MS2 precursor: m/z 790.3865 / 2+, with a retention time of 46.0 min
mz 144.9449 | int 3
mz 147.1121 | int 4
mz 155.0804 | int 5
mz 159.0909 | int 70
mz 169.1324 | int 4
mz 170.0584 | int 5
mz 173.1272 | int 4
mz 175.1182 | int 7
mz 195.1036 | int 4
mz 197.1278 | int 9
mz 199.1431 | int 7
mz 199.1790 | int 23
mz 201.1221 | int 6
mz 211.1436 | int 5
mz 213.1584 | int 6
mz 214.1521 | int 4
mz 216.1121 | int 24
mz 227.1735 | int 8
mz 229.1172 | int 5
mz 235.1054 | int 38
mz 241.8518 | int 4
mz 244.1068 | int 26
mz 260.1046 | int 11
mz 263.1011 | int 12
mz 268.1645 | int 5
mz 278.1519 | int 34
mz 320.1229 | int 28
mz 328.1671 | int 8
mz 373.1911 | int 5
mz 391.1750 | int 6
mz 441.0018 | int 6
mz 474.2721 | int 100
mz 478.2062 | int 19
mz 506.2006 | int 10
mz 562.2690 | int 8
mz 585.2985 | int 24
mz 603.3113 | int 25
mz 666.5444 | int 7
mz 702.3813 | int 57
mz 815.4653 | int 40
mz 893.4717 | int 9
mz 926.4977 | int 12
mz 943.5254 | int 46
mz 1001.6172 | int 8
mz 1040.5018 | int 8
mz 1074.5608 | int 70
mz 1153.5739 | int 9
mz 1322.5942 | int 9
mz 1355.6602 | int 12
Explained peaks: 147.1121 [y1 +K], 278.1519 [y2 +M], 474.2721 [y4 +PV], 603.3113 [y5 +E], 702.3813 [y6 +V], 815.4653 [y7 +I], 943.5254 [y8 +Q], 1074.5608 [y9 +M], 263.1011 [b2 +DF], 320.1229 [b3 +G], 506.2006 [b4 +W], 585.2985 [y5-H2O], 926.4977 [y8-NH3], 235.1054 [a2], 478.2062 [a4], 169.1324 [internal-PV-CO], 197.1278 [internal-PV], 201.1221 [internal-VE-CO], 213.1584 [internal-IV], 216.1121 [internal-GW-CO], 229.1172 [internal-VE], 244.1068 [internal-GW], 260.1046 [internal-MQ], 328.1671 [internal-PVM], 373.1911 [internal-MQI], 391.1750 [internal-FGW], 159.0909 [Imm-W]
Rank 1: DFGWMQIVEPVMK
Confidence: 99%
Modifications: none; Molecular formula: C73H110N16O19S2; Monoisotopic mass: 1578.7575 Da; Error: +0.6 ppm; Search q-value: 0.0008; Neutral mass: 1578.758 Da

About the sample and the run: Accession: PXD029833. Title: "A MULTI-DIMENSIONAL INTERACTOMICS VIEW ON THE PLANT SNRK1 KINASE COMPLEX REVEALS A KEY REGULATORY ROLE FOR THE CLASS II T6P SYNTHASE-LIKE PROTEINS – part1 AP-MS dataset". Sample species: Arabidopsis thaliana. Digest: trypsin.